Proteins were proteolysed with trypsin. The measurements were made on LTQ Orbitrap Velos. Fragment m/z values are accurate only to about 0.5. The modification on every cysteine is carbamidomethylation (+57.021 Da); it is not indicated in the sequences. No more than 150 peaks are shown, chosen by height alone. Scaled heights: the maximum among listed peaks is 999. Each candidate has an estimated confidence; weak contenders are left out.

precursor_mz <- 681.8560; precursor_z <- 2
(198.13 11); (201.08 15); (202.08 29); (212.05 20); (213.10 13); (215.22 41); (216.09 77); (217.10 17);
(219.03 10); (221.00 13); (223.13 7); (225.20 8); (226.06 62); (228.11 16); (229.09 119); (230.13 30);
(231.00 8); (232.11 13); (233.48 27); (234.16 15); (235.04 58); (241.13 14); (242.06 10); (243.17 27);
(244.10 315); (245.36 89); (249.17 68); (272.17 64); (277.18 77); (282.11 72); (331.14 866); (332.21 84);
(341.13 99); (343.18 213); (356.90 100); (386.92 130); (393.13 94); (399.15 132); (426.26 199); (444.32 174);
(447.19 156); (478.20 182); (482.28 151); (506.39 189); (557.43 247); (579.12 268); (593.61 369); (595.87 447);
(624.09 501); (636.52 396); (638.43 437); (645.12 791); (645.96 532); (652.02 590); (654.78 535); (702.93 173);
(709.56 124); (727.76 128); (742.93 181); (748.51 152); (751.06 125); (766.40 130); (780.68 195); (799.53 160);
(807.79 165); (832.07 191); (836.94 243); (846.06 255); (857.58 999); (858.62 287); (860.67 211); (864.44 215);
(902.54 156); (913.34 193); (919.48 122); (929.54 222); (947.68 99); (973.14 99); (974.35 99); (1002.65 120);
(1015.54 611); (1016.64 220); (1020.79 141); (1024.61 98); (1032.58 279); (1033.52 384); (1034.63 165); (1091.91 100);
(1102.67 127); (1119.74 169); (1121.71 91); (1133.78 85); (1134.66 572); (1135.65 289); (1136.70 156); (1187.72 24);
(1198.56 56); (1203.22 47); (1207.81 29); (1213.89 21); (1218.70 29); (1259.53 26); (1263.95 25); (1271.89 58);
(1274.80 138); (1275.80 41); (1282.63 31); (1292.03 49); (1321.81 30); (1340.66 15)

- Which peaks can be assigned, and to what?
  244.10: y2 +PK | 331.14: y3 +S | 444.32: y4 +L | 557.43: y5 +L | 857.58: y7 +WN | 1134.66: y9 +NY | 229.09: b2 +VE | 343.18: b3 +N | 506.39: b4 +Y | 919.48: b7 +WNL | 1032.58: b8 +L | 1119.74: b9 +S | 902.54: b7-NH3 | 1015.54: b8-NH3 | 1102.67: b9-NH3 | 1198.56: b10-H2O | 478.20: a4 | 858.62: y7 isotope | 1016.64: b8-NH3 isotope | 1135.65: y9 isotope

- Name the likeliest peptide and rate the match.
  VENYWNLLSPK, 99%

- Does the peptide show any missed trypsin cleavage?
  It has none.